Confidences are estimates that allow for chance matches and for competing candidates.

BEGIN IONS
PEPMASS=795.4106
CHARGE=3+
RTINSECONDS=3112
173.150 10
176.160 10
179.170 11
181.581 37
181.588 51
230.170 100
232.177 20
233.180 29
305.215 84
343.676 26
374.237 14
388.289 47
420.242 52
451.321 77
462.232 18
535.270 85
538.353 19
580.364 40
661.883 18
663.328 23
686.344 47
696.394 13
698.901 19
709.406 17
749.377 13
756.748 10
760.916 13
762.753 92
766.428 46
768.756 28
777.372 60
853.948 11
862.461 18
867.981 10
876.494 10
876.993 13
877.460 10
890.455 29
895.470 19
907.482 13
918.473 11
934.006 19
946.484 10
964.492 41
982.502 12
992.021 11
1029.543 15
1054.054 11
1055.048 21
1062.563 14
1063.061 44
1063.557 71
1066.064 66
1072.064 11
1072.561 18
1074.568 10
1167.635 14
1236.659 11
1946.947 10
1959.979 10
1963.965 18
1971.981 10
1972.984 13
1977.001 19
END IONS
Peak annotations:
305.215	cleaved tag
420.242	b_1+
451.321	y_1+
535.270	b_2+
580.364	y_2+
661.883	b_6++
663.328	b_3+
696.394	b_7-H3PO4++
698.901	y_7-H3PO4++
709.406	y_3+
749.377	a_4+
760.916	b_8-H3PO4++
762.753	precursor-H3PO4+++
766.428	y_4+
777.372	b_4+
853.948	b_10-H3PO4++
862.461	a_5+
876.494	y_10-H3PO4++
876.993	y_10-H3PO4++ M+1
877.460	y_5-H2O+
890.455	b_5+
895.470	y_5+
918.473	b_11-H3PO4++
934.006	y_11-H3PO4++
964.492	y_6-H3PO4+
Peptide call: (+304.21)-DDQNLK(+304.21)S(+79.97)EGEEK(+304.21)
Conf.: very strong
Modified residues: a TMTpro tag on the N-terminus, a TMTpro tag on K6, phosphorylation on S7 and a TMTpro tag on K12
Elemental formula: C79[13C]21H166N19[15N]6O38P
Calculated mass: 2383.2090 Da
Matched intensity: 47%
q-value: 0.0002
From protein: CLP1 P-loop domain-containing protein, putative (PF3D7_0303100, O77314)
Location: 1113-1124
Observed mass: 2383.210 Da

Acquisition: Source organism: Plasmodium falciparum 3D7. Sample conditions: strain: 3D7; material: schizonts; treatment: compound 2 for 2 h then washout for 15 min; extract: phosphopeptides (SMOAC TiO2 and Fe-NTA), high pH reversed-phase fraction; tmt mix: PKG-GFP control, pkg T695A and pkg T695E lines (rapamycin treated), 3 biological x 2 technical replicates; fraction: 4. Protease for the digest: trypsin. Run on Orbitrap Eclipse, fragmented with HCD.